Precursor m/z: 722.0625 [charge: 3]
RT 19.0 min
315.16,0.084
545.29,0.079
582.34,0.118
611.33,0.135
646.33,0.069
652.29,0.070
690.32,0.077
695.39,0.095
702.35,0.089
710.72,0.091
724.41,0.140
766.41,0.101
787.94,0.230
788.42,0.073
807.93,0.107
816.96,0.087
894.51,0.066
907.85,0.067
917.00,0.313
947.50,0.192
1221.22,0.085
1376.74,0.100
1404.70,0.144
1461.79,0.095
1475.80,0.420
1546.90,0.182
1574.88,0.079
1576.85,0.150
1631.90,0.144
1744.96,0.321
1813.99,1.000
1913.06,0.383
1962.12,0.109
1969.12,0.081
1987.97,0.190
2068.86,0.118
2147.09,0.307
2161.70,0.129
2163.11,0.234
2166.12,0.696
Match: VREPVNAKPNWLAVGLSVGAS (probable)
PTMs: none
Elemental formula: C97H158N28O28
Precursor mass error: -6.6 ppm
Matched intensity: 43%
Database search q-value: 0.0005
Source protein: NADH dehydrogenase [ubiquinone] 1 subunit C1, mitochondrial (Ndufc1, Q9CQY9)
Protein positions: 31-51
Protein's organism: Mus musculus
Residues the ladder does not order: V1-N6, P9-W11, L12-A13, S17-S21
Peak annotations: y4-H2O (315.16); b11^2+ (646.33); b6 (695.39); b7 (766.41); b14^2+ (787.94); b15-NH3^2+ (807.93); b8 (894.51); b13 (1475.80); b14 (1574.88); b15 (1631.90); b16 (1744.96); b17-H2O (1813.99); b18-H2O (1913.06)

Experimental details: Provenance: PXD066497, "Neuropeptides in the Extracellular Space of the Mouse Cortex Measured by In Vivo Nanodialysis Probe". Sample: Mus musculus. Undigested sample; no protease applied. The mass spectrometer was timsTOF Pro.